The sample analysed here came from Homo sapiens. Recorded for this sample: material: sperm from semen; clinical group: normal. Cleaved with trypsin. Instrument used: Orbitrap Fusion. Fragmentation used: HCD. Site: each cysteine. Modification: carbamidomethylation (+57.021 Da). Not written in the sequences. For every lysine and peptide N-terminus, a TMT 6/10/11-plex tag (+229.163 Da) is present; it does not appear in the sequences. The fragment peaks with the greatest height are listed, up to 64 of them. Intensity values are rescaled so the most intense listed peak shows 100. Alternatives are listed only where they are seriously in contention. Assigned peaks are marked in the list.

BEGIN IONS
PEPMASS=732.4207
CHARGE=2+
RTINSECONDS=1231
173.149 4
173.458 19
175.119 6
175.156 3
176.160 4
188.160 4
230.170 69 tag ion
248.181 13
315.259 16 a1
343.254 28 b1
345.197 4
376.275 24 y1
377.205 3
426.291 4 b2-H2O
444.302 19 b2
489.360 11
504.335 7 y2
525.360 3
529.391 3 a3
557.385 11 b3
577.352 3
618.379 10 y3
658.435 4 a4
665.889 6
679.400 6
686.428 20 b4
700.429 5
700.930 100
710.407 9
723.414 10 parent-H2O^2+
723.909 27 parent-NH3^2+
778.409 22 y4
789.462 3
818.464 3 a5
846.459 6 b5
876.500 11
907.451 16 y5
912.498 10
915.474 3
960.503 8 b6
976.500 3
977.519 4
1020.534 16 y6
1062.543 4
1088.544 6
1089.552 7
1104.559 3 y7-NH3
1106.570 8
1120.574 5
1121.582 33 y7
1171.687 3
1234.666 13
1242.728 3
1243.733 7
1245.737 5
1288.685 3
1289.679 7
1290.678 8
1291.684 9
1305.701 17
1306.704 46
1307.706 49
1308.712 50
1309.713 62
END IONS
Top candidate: LTLECNQK (99%)
Modified residues: only the fixed ones; Elemental formula: C57[13C]8H112N14[15N]2O19S; Theoretical neutral mass: 1462.8219 Da; Source protein: Coiled-coil domain-containing protein 39 (CCDC39, Q9UFE4)